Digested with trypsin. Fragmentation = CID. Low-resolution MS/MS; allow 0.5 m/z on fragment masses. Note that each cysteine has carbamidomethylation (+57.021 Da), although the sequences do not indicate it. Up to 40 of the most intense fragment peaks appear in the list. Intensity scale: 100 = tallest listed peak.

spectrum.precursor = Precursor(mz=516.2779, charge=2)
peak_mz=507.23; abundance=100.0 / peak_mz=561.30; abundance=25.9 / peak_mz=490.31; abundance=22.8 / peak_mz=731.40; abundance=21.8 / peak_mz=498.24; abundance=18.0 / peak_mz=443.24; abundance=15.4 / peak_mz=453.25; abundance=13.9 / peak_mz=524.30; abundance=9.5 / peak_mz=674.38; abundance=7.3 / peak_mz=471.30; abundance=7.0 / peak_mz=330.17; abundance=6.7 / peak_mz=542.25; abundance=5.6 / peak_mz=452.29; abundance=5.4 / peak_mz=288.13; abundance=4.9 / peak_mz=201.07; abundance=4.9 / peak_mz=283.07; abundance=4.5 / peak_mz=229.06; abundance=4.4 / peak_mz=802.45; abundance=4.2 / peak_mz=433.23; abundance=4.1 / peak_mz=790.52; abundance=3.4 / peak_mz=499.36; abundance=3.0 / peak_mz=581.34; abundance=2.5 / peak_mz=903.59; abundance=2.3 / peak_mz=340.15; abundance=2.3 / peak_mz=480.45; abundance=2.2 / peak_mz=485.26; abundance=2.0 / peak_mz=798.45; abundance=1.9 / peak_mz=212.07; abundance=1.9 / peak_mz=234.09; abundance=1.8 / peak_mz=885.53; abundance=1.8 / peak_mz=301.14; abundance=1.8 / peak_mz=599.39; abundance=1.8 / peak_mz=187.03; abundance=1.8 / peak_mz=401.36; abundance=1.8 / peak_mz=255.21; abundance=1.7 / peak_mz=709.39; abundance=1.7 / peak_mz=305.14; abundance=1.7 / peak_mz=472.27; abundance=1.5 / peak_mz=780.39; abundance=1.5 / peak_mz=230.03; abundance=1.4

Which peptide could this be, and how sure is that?
AGTAGLAGGAASK
How sure: 0.99

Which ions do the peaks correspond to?
305.14,y3
433.23,y5
490.31,y6
561.30,y7
674.38,y8
731.40,y9
802.45,y10
903.59,y11
452.29,y11++
301.14,b4
471.30,b6
542.25,b7
798.45,b11
288.13,y3-NH3
212.07,b3-H2O
283.07,b4-H2O
340.15,b5-H2O
453.25,b6-H2O
524.30,b7-H2O
581.34,b8-H2O
709.39,b10-H2O
780.39,b11-H2O
330.17,a5
443.24,a6 or y11-H2O++
507.23,p-H2O++

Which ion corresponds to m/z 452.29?
The signal at m/z 452.29 corresponds to y11++, namely the last 11 residues (TAGLAGGAASK), charge 2+.

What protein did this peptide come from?
Elastin-binding protein EbpS (ebpS, A6QH29), residues 270 to 282.

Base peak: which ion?
m/z 507.23 is labelled p-H2O++, which refers to the whole peptide after loss of water.